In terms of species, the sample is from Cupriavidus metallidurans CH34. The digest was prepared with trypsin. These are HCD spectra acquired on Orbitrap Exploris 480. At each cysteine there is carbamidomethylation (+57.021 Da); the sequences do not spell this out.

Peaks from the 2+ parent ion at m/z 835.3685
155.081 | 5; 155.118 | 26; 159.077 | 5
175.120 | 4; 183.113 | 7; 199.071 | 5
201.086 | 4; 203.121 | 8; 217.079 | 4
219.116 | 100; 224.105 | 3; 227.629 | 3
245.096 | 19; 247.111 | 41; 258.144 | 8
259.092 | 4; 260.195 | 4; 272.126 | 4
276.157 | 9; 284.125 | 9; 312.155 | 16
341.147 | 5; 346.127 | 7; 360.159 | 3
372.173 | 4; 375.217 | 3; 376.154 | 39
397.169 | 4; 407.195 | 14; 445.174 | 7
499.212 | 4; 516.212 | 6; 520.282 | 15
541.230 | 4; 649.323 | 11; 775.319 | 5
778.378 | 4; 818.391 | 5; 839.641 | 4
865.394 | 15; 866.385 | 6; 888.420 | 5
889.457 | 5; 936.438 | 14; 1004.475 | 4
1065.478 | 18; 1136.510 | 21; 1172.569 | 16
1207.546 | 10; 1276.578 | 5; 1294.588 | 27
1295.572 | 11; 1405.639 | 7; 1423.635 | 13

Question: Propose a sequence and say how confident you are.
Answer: M[+15.9949]VESAAEASEELMEK
Probability: 99%

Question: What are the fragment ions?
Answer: 159.077 (int SA), 183.113 (b2-CH4SO), 201.086 (int AE), 219.116 (a2), 247.111 (b2), 258.144 (y2-H2O), 259.092 (int EE), 272.126 (int AAE), 276.157 (y2), 312.155 (b3-CH4SO), 346.127 (int SEE), 376.154 (b3), 407.195 (y3), 445.174 (b4-H2O), 516.212 (b5-H2O), 520.282 (y4), 649.323 (y5), 778.378 (y6), 865.394 (y7), 936.438 (y8), 1065.478 (y9), 1136.510 (y10), 1207.546 (y11), 1276.578 (y12-H2O), 1294.588 (y12), 1405.639 (y13-H2O), 1423.635 (y13)

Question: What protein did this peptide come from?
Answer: Elongation factor G 1 (fusA1, Q1LI29), residues 222 to 236.

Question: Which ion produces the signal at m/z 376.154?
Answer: The peak at m/z 376.154 is assigned to b3, which represents the first 3 residues (MVE), charge 1+.